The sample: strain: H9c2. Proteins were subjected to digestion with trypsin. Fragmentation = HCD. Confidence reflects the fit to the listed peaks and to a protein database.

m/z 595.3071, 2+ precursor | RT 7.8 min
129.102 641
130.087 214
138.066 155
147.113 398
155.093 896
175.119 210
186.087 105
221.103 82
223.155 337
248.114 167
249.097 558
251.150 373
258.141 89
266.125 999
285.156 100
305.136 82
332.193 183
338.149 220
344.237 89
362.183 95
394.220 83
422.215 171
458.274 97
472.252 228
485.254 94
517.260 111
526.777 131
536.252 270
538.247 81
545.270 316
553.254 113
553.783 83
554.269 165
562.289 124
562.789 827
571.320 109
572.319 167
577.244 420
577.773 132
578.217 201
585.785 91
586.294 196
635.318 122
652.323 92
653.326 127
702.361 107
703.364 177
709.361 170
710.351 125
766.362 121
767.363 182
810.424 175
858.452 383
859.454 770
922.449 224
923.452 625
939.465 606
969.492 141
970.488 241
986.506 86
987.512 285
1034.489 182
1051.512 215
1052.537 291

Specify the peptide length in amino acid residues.
10 residues in total.

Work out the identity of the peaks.
- y1, 175.12
- y4, 458.27
- y5, 572.32
- y7, 810.42
- y8, 939.47
- y9, 1052.54
- y9 2+, 526.78
- b2, 251.15
- y8-NH3, 922.45
- b3-H2O, 362.18
- a2, 223.16
- prec-H2O 2+, 586.29

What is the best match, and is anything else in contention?
HLETHNPVSR
How sure: firm
Runners-up: -

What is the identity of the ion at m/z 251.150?
m/z 251.150 is b2: the first 2 residues (HL), charge 1+.

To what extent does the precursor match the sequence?
Since the calculated m/z is 595.3073, the error works out to -0.3 ppm.

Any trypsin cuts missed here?
Zero missed sites.